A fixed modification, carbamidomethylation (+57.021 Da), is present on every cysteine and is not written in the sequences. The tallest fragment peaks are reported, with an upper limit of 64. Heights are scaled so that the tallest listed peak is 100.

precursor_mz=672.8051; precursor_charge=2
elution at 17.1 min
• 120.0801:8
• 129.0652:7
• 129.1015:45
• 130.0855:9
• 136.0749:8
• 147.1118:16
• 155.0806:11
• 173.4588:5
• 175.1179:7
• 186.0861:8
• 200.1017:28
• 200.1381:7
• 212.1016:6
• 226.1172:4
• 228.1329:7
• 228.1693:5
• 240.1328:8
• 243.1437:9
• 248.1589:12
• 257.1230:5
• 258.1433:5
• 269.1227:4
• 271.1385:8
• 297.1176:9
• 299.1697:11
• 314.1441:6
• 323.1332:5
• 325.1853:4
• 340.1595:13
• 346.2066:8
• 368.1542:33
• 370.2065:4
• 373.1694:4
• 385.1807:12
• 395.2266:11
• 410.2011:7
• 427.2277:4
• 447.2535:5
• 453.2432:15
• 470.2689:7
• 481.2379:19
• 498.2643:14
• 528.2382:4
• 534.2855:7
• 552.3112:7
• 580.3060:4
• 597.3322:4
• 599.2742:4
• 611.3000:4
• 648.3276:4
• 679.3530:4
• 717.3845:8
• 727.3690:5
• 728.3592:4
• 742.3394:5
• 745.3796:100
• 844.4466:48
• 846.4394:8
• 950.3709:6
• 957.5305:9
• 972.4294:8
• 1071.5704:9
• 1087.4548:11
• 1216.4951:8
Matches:
#1 KEDTEMTDFTK [99%]
Modifications: none
Formula: C56H89N13O23S
Theoretical neutral mass: 1343.5915 Da
Error: +3.1 ppm
Bonds covered: 8 of 10
Residues the ladder does not order: T4-E5, T7-D8
Peak assignments: y1 +K at 147.1118, y2 +T at 248.1589, y3 +F at 395.2266, y5 +TD at 611.3000, y6 +M at 742.3394, y8 +TE at 972.4294, y9 +D at 1087.4548, y10 +E at 1216.4951, b2 +KE at 258.1433, b3 +D at 373.1694, b8 at 950.3709, y1-18 at 129.1015, y1-17 at 130.0855, b2-18 at 240.1328, imm. F at 120.0801

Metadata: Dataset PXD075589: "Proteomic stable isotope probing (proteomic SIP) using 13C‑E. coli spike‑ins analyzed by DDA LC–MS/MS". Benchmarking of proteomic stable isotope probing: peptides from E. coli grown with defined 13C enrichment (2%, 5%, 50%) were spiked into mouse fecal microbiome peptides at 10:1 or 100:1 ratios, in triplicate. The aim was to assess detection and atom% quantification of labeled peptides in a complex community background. Recorded for this sample: organism: mouse gut microbiome with Escherichia coli spike-in; material: feces peptides spiked with E. coli peptides; treatment: 13C-labeled E. coli peptide spike-in; dose: 50 atom% 13C. Proteins were subjected to digestion with trypsin. Recorded with HCD fragmentation (instrument: Orbitrap Fusion).